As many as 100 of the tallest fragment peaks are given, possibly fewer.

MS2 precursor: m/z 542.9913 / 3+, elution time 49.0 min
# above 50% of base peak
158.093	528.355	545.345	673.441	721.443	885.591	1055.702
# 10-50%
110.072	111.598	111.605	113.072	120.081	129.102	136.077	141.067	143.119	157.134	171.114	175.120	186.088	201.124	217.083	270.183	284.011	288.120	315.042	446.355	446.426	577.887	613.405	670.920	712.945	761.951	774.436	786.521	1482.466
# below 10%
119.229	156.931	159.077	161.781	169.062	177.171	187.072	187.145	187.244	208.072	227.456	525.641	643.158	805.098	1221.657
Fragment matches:
* 175.120 = y1 +R
* 545.345 = y4 +ELK
* 673.441 = y5 +K
* 786.521 = y6 +L
* 885.591 = y7 +V
* 1055.702 = y9 +GI
* 528.355 = y9(2+)
* 577.887 = y10(2+) +V
* 613.405 = y11(2+) +A
* 670.920 = y12(2+) +D
* 721.443 = y13(2+) +T
* 186.088 = b2 +NA
* 169.062 = b2-NH3
* 158.093 = a2
* 143.119 = AV-CO internal
* 159.077 = DA-CO internal
* 171.114 = AV internal
* 187.072 = DA internal
* 217.083 = TD internal
* 270.183 = VGI internal
* 288.120 = ATD internal
Leading candidate: NATDAVGIVLKELKR
Reliability: high
Lower-ranked matches: none close
Mods: none
Monoisotopic mass: 1625.9465 Da
Intensity explained: 68%
Bonds covered: 10 of 14
Organism: Homo sapiens
Observed mass: 1625.952 Da
Residues the ladder does not order: N1-A2, G7-I8, E12-K14

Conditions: Sample species: Homo sapiens. Proteolytic enzyme: trypsin. Frag. method: HCD.